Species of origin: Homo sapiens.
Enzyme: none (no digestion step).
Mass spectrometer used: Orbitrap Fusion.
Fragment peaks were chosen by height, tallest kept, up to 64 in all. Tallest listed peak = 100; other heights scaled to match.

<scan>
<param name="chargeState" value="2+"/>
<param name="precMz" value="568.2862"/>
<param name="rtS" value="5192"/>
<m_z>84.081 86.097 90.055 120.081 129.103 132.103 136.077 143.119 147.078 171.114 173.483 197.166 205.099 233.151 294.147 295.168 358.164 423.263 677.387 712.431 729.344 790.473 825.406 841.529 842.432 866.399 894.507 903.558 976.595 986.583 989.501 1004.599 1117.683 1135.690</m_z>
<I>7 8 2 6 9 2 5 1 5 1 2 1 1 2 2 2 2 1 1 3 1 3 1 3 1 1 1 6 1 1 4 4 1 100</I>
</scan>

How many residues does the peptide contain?
Length: 11 residues.

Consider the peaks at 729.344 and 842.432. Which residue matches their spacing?
The residue matching the gap of 113.088 is leucine or isoleucine (L/I), residue mass 113.084.

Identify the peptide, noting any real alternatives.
{"GLVSENELFGA": "98%"}

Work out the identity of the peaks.
86.097	L/I immonium
90.055	y1
120.081	F immonium
143.119	a2
147.078	y2
171.114	b2
294.147	y3
729.344	b7
825.406	b8-NH3
842.432	b8
866.399	y8
989.501	b9

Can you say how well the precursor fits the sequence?
+1.9 ppm, based on a calculated m/z of 568.2851.

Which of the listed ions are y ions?
y1, y2, y3 and y8.

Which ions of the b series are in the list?
b2, b7, b8 and b9.